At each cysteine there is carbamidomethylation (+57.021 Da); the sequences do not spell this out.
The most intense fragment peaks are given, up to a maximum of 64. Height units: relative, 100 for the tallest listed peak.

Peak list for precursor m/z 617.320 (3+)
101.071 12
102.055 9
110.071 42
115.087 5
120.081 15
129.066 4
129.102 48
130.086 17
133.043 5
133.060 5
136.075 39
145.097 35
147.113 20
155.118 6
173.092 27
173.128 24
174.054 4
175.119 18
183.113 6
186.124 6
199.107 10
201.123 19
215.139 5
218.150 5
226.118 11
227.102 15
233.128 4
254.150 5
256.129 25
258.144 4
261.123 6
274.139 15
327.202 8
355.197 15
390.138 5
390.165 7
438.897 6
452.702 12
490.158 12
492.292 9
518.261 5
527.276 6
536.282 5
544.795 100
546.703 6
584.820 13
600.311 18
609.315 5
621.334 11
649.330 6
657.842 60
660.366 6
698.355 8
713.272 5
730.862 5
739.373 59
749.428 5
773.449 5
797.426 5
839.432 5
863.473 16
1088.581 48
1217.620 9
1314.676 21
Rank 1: TATVYPEPQNKEAFVR
Probability: 99%
Mods: none | Formula: C83H128N22O26 | From protein: NADP-dependent malic enzyme (ME1, P48163) | Protein positions: 526-541
Matched peaks: {"101.071": "immonium Q", "102.055": "immonium E", "120.081": "immonium F", "136.075": "immonium Y", "145.097": "a2", "173.092": "b2", "173.128": "int(TV-CO)", "175.119": "y1", "183.113": "int(TV-H2O)", "199.107": "int(PE-CO)", "201.123": "int(TV)", "226.118": "int(PQ)", "227.102": "int(PE)", "233.128": "int(YP-CO)", "256.129": "b3-H2O", "258.144": "int(KE)", "261.123": "int(YP)", "274.139": "b3", "355.197": "b4-H2O", "390.165": "int(YPE)", "492.292": "y4", "518.261": "b5-H2O", "544.795": "y9(2+)", "600.311": "y10-H2O(2+)", "609.315": "y10(2+)", "621.334": "y5", "649.330": "y11-NH3(2+)", "657.842": "y11(2+)", "730.862": "y12-NH3(2+)", "739.373": "y12(2+)", "749.428": "y6", "839.432": "y14(2+)", "863.473": "y7", "1088.581": "y9", "1217.620": "y10", "1314.676": "y11"}

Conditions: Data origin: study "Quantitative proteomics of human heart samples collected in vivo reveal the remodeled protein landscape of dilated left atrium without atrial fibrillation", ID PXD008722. Sample source (organism): Homo sapiens. Sample conditions: material: right atrium biopsy; clinical group: mitral valve regurgitation; fraction: 3. Enzymatic digestion was performed using trypsin. MS instrument: Q Exactive | fragmentation: HCD.